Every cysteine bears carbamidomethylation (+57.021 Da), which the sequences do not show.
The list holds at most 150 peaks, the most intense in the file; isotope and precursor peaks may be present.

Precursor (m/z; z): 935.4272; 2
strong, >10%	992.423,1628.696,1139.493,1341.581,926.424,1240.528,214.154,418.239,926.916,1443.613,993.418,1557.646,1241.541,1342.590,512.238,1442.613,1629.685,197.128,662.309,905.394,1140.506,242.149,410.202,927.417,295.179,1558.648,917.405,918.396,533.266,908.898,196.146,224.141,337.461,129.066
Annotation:
  214.15 a2
  224.14 b2-H2O
  242.15 b2
  295.18 b3-H2O
  410.20 b4-H2O
  418.24 y4
  512.24 b5-NH3
  533.27 y5
  662.31 y6
  905.39 y8
  926.42 prec-H2O 2+
  992.42 y9
  1139.49 y10
  1140.51 y10 13C
  1240.53 y11
  1241.54 y11 13C
  1341.58 y12
  1342.59 y12 13C
  1442.61 y13
  1443.61 y13 13C
  1557.65 y14
  1558.65 y14 13C
  1628.70 y15
Match: QIADTTTFSNEEDGVSR
Match probability: 0.99
Also possible: none
PTMs: none
Calculated mass: 1868.8388 Da
Matched intensity: 80%
Cleavages seen: 11 of 16
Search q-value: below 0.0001
Order not fixed by the main ion series: Q1-I2, N10-E11, G14-R17

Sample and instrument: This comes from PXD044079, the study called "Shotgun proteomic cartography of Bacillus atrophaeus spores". The material is from Bacillus atrophaeus ATCC 9372. Sample details: strain: ATCC 9372; material: spores; extract: SDS-PAGE single band, trypsin digest. enzyme=trypsin. Measurements were performed with Q Exactive HF as the instrument.